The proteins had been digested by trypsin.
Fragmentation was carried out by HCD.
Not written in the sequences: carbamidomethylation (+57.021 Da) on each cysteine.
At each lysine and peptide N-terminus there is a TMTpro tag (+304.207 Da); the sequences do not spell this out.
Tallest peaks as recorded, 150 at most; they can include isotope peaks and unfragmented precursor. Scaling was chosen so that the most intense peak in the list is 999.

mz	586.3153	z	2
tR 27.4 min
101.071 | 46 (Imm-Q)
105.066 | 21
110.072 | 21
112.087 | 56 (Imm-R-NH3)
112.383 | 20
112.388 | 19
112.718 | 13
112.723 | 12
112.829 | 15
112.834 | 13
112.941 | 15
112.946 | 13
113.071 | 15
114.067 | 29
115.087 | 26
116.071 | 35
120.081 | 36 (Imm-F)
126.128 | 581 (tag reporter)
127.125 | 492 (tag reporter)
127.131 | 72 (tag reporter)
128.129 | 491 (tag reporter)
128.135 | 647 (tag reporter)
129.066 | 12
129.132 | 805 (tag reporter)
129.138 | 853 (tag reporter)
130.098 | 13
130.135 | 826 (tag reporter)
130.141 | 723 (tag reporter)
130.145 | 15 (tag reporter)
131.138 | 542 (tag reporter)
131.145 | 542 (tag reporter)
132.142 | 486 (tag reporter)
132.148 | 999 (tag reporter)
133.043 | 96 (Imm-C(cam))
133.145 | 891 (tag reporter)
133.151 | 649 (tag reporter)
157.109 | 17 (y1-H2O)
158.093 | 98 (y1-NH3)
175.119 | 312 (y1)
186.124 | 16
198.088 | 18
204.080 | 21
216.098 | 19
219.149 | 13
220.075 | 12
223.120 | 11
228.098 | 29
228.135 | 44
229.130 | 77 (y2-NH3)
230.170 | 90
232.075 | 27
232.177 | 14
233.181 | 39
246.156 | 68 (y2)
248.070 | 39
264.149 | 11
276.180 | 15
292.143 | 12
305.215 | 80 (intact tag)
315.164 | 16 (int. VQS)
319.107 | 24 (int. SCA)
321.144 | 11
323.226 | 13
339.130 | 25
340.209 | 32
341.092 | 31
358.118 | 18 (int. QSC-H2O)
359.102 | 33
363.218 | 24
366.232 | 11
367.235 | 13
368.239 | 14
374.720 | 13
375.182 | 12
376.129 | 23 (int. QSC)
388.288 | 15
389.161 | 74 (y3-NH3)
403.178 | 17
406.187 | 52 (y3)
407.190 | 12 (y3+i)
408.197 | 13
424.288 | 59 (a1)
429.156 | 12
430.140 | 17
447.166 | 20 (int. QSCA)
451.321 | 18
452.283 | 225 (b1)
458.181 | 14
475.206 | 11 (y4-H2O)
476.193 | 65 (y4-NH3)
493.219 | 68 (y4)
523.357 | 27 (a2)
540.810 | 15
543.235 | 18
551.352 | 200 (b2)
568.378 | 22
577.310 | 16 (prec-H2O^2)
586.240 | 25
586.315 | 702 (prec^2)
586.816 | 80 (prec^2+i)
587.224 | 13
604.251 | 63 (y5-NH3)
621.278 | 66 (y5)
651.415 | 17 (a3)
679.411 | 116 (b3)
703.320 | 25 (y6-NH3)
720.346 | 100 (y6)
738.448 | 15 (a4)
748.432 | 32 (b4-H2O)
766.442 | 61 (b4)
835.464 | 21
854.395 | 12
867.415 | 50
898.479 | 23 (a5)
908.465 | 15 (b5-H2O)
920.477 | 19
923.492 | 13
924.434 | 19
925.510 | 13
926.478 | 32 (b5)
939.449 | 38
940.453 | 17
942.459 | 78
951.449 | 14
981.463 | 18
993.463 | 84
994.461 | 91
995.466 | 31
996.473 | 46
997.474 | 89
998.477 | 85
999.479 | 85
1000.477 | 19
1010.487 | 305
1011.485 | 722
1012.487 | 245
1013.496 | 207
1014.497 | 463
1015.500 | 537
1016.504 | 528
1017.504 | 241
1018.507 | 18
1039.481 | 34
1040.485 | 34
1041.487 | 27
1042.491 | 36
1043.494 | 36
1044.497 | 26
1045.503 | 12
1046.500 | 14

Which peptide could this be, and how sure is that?
1) FVQSCAR | 0.99

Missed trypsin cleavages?
Zero missed sites.

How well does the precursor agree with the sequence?
Computed m/z 586.3143, giving +1.7 ppm error.

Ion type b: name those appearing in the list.
b1, b2, b3, b4 and b5.